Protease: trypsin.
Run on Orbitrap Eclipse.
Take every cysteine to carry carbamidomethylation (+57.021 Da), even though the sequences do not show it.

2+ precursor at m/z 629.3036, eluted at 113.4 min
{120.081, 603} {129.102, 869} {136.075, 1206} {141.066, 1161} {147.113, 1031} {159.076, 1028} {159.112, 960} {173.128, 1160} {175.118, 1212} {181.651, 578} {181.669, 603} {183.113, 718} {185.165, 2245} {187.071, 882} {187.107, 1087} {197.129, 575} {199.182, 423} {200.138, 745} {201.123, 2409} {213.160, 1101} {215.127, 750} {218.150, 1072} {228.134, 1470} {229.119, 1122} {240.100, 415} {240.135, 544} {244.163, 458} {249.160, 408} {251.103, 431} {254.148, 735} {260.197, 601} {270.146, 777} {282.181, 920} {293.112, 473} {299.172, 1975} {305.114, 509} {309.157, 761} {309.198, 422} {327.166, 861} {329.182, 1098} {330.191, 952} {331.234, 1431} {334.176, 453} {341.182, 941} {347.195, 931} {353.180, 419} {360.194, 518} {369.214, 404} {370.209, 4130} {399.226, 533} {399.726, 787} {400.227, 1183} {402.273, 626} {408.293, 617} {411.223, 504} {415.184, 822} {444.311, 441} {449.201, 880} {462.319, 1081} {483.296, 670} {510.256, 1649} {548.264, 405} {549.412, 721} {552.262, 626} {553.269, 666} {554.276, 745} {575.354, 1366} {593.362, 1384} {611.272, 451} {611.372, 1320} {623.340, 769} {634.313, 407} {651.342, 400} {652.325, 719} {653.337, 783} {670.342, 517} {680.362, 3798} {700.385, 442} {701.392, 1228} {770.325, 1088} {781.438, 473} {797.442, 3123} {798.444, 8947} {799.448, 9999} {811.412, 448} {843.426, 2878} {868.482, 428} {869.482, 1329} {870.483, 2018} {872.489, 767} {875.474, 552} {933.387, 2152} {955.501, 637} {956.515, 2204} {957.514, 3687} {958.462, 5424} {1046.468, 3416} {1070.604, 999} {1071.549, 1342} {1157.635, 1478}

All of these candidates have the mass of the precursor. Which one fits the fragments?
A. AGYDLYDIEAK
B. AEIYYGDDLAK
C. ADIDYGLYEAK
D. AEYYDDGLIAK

ADIDYGLYEAK, choice C. Matching b and y ions: 3 for A, 3 for B, 11 for C and 4 for D.

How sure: very high
Peak labels: [(147.113, "y(1)"), (218.150, "y(2)"), (347.195, "y(3)"), (510.256, "y(4)"), (623.340, "y(5)"), (680.362, "y(6)"), (843.426, "y(7)"), (958.462, "y(8)"), (1071.549, "y(9)"), (187.071, "b(2)"), (415.184, "b(4)"), (129.102, "y(1)-H2O"), (200.138, "y(2)-H2O"), (201.123, "y(2)-NH3"), (329.182, "y(3)-H2O"), (159.076, "a(2)"), (334.176, "int YGL"), (449.201, "int IDYG"), (136.075, "Y immonium")]
Another precursor seems to contribute: VIIYDDEYTK (2+, m/z 629.82): b(2) 213.160, y(3) 411.223, y(6) 770.325, y(7) 933.387, y(8) 1046.468